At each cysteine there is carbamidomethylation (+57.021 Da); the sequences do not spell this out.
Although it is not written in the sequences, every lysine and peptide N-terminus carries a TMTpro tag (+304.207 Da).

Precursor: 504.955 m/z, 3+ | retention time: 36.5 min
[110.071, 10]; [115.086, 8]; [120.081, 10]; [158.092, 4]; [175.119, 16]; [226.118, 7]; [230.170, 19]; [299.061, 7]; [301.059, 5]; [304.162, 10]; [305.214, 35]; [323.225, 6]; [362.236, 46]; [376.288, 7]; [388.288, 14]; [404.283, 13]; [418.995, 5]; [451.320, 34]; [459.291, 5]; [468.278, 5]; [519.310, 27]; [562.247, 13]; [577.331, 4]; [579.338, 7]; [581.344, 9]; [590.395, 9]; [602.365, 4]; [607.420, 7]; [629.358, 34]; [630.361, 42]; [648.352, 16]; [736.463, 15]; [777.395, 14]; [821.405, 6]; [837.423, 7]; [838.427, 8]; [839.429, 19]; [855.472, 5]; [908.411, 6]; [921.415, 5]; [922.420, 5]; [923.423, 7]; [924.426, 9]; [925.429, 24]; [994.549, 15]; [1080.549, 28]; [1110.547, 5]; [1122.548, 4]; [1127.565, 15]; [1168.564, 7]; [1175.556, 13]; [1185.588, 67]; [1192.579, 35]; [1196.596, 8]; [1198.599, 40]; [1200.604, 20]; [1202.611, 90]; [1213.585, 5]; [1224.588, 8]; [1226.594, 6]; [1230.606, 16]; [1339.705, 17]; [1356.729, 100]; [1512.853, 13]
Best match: VDEEERK (prob. 90%)
Mods: only the fixed ones | Share of listed intensity explained: 19% | Backbone bonds with an ion: 6 of 6 | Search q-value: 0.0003 | Precursor neutral mass: 1511.843 Da | Residues the ladder does not order: none
Assigned peaks: 305.214: whole tag, 451.320: y1, 519.310: b2, 648.352: b3, 994.549: y5, 736.463: y3, 777.395: b4, 404.283: b1, 1512.853: precursor, 590.395: y2-NH3, 607.420: y2, 376.288: a1

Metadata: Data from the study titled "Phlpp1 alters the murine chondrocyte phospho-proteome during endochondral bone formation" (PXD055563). Taxon: Mus musculus. Experimental condition: material: chondrocytes; extract: total protein (unenriched); fraction: 03. The protease used was trypsin. Source instrument: Orbitrap Fusion Lumos.